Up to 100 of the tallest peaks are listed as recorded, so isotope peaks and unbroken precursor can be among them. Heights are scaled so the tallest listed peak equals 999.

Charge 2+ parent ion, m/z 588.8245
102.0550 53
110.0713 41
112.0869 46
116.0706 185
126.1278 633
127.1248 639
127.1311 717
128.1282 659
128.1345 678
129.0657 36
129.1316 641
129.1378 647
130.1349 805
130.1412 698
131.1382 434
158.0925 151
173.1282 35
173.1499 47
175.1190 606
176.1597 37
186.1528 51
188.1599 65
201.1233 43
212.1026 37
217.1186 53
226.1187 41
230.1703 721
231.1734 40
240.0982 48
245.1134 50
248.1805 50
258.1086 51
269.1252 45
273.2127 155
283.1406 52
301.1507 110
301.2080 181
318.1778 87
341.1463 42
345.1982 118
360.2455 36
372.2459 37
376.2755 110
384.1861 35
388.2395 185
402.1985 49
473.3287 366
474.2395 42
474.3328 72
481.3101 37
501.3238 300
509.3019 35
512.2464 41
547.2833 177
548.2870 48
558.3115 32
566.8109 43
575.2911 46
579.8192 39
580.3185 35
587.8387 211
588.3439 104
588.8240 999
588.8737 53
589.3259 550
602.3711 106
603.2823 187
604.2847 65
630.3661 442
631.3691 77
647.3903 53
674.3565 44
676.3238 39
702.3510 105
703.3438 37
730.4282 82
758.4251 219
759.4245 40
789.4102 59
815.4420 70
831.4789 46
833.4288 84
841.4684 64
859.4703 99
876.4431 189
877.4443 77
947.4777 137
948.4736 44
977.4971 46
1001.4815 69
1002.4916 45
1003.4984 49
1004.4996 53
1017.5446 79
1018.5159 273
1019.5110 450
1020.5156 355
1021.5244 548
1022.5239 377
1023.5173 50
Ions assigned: y1 175.1190, y2 318.1778, y4 547.2833, y5 676.3238, y6 789.4102, y7 876.4431, b1 301.2080, b2 388.2395, b3 501.3238, b4 630.3661, b5 758.4251, b6 859.4703, y1-NH3 158.0925, y2-NH3 301.1507, y3-NH3 402.1985, b6-H2O 841.4684, a1 273.2127, a2 360.2455, a3 473.3287, a4 602.3711, a5 730.4282, a6 831.4789, parent-H2O++ 579.8192, parent++ 588.8240, immonium E 102.0550, immonium R-NH3 112.0869, tag ion 230.1703, reporter 126.1278, reporter 127.1248, reporter 127.1311, reporter 128.1282, reporter 128.1345, reporter 129.1316, reporter 129.1378, reporter 130.1349, reporter 130.1412, reporter 131.1382, tag ion isotope 231.1734, a3 isotope 474.3328, y4 isotope 548.2870, parent-H2O++ isotope 580.3185, parent++ isotope 589.3259, b4 isotope 631.3691, b5 isotope 759.4245, y7 isotope 877.4443
Leading candidate: [+229.1629]-ASLEQTE[+14.0157]R (very likely, 90%)
Mods: a TMT 6/10/11-plex tag on the N-terminus and methylation on E7; Chemical formula: C46[13C]4H86N13[15N]O18; Precursor error: -0.4 ppm; Bond coverage: 7 of 7; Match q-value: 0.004; From protein: Myosin-4 (Myh4, Q5SX39); Neutral mass: 1175.634 Da

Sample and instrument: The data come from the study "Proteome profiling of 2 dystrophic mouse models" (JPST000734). The sample comes from Mus musculus. Recorded for this sample: strain: C57BL/6 background; material: tibialis anterior muscle; health: mixed: healthy and Duchenne muscular dystrophy models; time: 80 weeks of age; multiplexed genotypes: wild type, mdx, mdx52 (3 mice each). Peptides were produced with trypsin as the protease. The fragmentation method was HCD, and the measurements were made on Q Exactive.